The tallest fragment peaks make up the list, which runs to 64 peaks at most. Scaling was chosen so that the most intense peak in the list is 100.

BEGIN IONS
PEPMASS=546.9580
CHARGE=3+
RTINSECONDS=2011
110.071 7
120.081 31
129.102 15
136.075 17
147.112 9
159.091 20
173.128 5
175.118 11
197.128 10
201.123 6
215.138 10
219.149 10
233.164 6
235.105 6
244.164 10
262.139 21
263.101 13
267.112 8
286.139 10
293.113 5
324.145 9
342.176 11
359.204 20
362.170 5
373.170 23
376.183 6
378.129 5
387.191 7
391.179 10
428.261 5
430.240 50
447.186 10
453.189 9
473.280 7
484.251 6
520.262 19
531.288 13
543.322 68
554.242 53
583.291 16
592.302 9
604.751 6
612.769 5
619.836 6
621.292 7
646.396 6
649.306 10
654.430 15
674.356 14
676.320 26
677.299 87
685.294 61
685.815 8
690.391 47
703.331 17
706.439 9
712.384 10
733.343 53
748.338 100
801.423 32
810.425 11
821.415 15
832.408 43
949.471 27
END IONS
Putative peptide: FVKPSFDQFIAPSR
Posterior probability: 90%
Could also be: none in contention
Formula: C78H115N19O20 | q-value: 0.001 | Measured neutral mass: 1637.852 Da | Residues the ladder does not order: F1-D7, P12-S13
Fragment assignments:
- imm. F, 120.081
- y1+, 175.118
- a2+, 219.149
- y3-NH3+, 342.176
- y3+, 359.204
- y4+, 430.240
- internal-PSFD, 447.186
- y5+, 543.322
- y6+, 690.391
- y7-NH3+, 801.423
- b7+, 821.415
- b8+, 949.471

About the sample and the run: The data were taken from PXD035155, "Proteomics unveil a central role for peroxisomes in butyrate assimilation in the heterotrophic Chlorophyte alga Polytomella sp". The biological material was derived from Polytomella sp. SAG 198.80. Sample conditions: strain: SAG 198.80; material: cells; medium: HBP medium with butyrate (1 gC/L); time: exponential growth phase. enzyme=trypsin. The mass spectrometer was Q Exactive HF.